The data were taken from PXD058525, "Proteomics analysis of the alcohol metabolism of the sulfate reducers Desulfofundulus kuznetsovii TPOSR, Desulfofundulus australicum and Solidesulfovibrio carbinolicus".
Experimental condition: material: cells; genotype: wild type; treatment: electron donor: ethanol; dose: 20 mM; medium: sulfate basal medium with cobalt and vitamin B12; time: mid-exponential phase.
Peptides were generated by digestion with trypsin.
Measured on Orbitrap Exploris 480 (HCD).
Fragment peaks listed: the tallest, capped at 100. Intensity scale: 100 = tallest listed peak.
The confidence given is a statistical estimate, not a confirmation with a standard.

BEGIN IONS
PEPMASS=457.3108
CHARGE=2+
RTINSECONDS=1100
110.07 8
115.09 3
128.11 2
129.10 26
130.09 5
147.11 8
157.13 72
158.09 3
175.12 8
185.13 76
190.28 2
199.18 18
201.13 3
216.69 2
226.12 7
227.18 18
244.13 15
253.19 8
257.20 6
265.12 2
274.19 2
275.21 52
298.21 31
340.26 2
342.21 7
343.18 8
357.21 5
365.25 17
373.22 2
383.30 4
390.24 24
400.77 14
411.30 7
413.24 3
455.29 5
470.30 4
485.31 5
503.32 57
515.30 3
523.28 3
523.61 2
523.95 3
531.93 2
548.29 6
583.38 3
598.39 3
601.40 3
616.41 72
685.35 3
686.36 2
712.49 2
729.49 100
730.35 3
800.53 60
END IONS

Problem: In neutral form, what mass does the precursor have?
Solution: 912.607 Da, found by subtracting 1.00728 from the m/z and multiplying the difference by 2.

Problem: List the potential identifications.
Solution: LALLIDKK, confident

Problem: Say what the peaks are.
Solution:
129.10  y1-H2O
130.09  y1-NH3
147.11  y1
157.13  a2
185.13  b2
199.18  int(LL-CO)
227.18  int(LL)
244.13  int(DK)
257.20  y2-H2O
275.21  y2
298.21  b3
340.26  int(LLI)
342.21  int(LID)
357.21  int(IDK)
365.25  y6++
383.30  a4
390.24  y3
400.77  y7++
411.30  b4
455.29  int(LLID)
470.30  int(LIDK)
485.31  y4-H2O
503.32  y4
598.39  y5-H2O
616.41  y5
729.49  y6
800.53  y7

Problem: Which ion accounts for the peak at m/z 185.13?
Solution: The ion b2 gives the peak at m/z 185.13; it corresponds to the first 2 residues (LA), charge 1+.

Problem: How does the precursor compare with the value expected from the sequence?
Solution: Error in ppm: +6.8 (calculated m/z 457.3077).

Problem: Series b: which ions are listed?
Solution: b2, b3 and b4.